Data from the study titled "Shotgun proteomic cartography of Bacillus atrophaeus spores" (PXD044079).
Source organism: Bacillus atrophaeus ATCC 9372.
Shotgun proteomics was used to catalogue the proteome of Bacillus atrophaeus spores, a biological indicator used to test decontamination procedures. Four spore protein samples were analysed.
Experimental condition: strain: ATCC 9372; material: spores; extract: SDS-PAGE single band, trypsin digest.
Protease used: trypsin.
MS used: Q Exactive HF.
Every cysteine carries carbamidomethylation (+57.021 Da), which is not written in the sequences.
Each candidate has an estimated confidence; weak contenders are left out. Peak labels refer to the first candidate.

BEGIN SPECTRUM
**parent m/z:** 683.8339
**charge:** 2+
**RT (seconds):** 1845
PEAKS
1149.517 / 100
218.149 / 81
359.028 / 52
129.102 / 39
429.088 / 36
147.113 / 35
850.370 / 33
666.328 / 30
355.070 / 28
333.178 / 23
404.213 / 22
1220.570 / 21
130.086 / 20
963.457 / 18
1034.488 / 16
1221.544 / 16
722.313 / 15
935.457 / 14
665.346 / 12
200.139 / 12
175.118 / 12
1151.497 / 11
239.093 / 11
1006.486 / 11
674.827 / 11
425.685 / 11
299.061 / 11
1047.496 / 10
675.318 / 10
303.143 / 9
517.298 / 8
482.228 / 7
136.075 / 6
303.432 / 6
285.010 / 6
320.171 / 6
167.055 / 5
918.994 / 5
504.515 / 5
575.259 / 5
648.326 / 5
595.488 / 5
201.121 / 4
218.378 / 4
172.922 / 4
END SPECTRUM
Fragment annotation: 147.113: y1 +K; 218.149: y2 +A; 333.178: y3 +D; 404.213: y4 +A; 517.298: y5 +L; 1047.496: y10; 320.171: b2 +YR; 722.313: b6; 850.370: b7 +Q; 425.685: b7^2; 963.457: b8 +L; 482.228: b8^2; 1034.488: b9 +A; 1149.517: b10 +D; 575.259: b10^2; 1220.570: b11 +A; 129.102: y1-H2O; 130.086: y1-NH3; 200.139: y2-H2O; 201.121: y2-NH3; 303.143: b2-NH3; 935.457: a8; 674.827: precursor-H2O^2; 675.318: precursor-NH3^2; 136.075: Y immonium
Suggested sequence: YRDASEQLADAK (0.99)
Calculated mass: 1365.6525 Da
Precursor mass error: +0.6 ppm
Share of listed intensity explained: 66%
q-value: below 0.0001
Species: Bacillus atrophaeus
Measured neutral mass: 1365.653 Da
Order taken from the database: Y1-R2, D3-E6